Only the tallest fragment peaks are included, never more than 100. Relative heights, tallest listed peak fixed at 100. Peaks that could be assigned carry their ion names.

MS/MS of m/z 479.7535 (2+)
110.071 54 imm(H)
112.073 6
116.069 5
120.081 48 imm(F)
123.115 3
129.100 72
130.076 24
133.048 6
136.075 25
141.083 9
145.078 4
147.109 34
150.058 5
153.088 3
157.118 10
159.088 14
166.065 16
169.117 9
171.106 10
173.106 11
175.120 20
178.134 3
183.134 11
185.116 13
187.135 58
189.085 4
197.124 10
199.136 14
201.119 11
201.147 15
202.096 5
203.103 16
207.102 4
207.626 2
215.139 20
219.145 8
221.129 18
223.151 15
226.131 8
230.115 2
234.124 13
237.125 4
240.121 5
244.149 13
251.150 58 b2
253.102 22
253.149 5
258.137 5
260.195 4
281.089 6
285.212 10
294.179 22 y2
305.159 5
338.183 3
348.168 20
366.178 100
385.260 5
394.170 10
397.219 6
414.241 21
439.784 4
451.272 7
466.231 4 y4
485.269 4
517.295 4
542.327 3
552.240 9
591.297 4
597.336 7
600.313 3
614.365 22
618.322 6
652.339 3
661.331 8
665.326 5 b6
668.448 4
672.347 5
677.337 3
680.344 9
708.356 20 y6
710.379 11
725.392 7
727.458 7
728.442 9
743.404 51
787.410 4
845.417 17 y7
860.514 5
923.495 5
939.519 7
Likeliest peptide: LHLEGDFK
Reliability: probable, 85%
Next best: none
PTMs: none
Molecular formula: C44H67N11O13
Calculated monoisotopic mass: 957.4920 Da
Bond coverage: 4 of 7
Measured neutral mass: 957.492 Da
Order not shown by the fragments: L3-E4, G5-D6, F7-K8

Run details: The sample was digested using trypsin.